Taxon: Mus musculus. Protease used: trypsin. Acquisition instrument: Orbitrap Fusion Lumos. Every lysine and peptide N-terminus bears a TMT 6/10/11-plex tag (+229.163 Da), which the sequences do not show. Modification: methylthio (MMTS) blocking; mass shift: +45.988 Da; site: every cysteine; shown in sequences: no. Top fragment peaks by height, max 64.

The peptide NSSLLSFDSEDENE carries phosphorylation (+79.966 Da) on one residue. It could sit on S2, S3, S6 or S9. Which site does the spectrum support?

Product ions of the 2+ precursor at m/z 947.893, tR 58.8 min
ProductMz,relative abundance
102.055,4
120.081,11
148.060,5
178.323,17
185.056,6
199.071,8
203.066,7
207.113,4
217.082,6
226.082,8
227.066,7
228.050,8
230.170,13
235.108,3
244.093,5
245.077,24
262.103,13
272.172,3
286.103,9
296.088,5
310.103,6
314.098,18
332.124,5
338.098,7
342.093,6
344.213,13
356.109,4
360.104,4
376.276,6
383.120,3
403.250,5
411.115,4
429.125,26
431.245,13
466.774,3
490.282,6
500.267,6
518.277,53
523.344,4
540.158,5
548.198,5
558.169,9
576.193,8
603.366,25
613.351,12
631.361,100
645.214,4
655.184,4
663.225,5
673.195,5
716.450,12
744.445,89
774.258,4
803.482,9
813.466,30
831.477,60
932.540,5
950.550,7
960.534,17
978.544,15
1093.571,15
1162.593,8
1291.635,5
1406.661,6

site: S9 | peptide: NSSLLSFDS[Phospho]EDENE. S9, not S6, is consistent with b6 at 831.477, b7 at 978.544 and b8 at 1093.571. Modification at S9 explains b4 at 631.361, b5 at 744.445 and b6 at 831.477; modification at S3 does not. Localization to S9 is in line with b4 at 631.361, b5 at 744.445 and b6 at 831.477; localization to S2 is not.

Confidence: very high
Annotation:
- 102.06: E immonium
- 120.08: F immonium
- 148.06: y1
- 207.11: internal-SF-CO
- 230.17: tag ion
- 235.11: internal-SF
- 244.09: y2-H2O
- 245.08: y2-NH3
- 262.10: y2
- 344.21: b1
- 403.25: a2
- 431.25: b2
- 490.28: a3
- 500.27: b3-H2O
- 518.28: b3
- 603.37: a4
- 613.35: b4-H2O
- 631.36: b4
- 716.45: a5
- 744.45: b5
- 803.48: a6
- 813.47: b6-H2O
- 831.48: b6
- 950.55: a7
- 960.53: b7-H2O
- 978.54: b7
- 1093.57: b8
- 1162.59: b9-H3PO4
- 1291.64: b10-H3PO4
- 1406.66: b11-H3PO4